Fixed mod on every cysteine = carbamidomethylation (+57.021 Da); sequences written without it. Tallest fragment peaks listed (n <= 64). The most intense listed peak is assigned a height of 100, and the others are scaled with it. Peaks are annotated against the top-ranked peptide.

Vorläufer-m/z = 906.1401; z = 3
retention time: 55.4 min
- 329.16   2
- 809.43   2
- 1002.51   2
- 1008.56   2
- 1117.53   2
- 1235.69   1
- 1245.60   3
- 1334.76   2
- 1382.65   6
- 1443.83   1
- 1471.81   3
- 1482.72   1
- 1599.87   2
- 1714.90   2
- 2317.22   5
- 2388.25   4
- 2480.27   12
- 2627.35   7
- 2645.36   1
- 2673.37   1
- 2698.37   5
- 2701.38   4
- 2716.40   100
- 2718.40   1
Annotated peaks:
- 1002.51: y8
- 1117.53: y9 +D
- 1245.60: y10 +Q
- 1382.65: y11 +H
- 2388.25: y21
- 329.16: b3 +GRD
- 809.43: b8
- 1008.56: b10 +KA
- 1235.69: b12 +VQ
- 1334.76: b13 +V
- 1471.81: b14 +H
- 1599.87: b15 +Q
- 1714.90: b16 +D
- 2317.22: b21
- 2480.27: b22 +Y
- 2627.35: b23 +F
- 1443.83: a14
- 2716.40: p
Peptide: GRDPQALAKAVQVHQDTLRTMYFA
How sure: 90%
Modifications: none; Elemental formula: C119H190N36O35S; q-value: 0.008; Protein match: Protein argonaute-1 (AGO1, Q9UL18); Species: Homo sapiens; Measured neutral mass: 2715.398 Da; Order not shown by the fragments: G1-D3, P4-A8, K9-A10, V11-Q12, T17-M21

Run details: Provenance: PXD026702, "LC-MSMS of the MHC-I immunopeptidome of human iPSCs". The sample was obtained from Homo sapiens. Which protease was used? None; the peptides were measured undigested. The instrument was Q Exactive HF.